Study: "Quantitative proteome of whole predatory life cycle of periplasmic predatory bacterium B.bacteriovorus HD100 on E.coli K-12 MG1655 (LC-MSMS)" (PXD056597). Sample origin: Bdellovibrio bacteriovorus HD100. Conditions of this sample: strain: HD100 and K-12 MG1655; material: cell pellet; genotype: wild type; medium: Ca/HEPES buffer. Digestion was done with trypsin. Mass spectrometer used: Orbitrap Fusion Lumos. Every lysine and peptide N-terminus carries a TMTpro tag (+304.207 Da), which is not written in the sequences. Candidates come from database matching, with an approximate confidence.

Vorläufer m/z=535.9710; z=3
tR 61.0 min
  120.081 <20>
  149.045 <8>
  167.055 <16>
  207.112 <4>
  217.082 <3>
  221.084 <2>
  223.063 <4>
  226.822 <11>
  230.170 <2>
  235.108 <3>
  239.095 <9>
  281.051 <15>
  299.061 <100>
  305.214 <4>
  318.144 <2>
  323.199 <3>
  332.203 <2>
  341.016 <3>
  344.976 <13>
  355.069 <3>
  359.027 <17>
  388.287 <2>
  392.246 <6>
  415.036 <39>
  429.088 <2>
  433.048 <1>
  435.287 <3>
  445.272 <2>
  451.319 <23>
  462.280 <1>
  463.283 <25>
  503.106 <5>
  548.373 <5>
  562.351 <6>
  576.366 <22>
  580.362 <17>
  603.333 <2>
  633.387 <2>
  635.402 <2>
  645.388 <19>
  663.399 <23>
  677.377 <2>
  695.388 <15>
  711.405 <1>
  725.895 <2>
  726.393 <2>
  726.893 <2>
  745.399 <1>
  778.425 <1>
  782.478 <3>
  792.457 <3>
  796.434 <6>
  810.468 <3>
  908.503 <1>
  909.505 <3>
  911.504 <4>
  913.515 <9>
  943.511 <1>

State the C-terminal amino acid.
K (lysine).

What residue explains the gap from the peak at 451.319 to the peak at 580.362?
The separation is 129.043, consistent with glutamate (E) at residue mass 129.043.

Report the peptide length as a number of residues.
The peptide has 9 residues.

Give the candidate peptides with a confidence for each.
SAISFTDEK
Match probability: 99%

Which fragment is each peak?
y1 451.319
y2 580.362
y3 695.388
y4 796.434
y5 943.511
b1 392.246
b2 463.283
b3 576.366
b4 663.399
b5 810.468
y2-H2O 562.351
y3-H2O 677.377
y4-H2O 778.425
b2-H2O 445.272
b4-H2O 645.388
b5-H2O 792.457
a2 435.287
a3 548.373
a4 635.402
SF-CO internal 207.112
TD internal 217.082
SF internal 235.108
Imm-F 120.081
cleaved tag 305.214

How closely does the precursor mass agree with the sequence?
Error +0.3 ppm vs. calculated m/z 535.9708.

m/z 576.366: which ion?
m/z 576.366 is due to b3, that is, the first 3 residues (SAI), charge 1+.

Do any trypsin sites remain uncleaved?
No missed cleavages.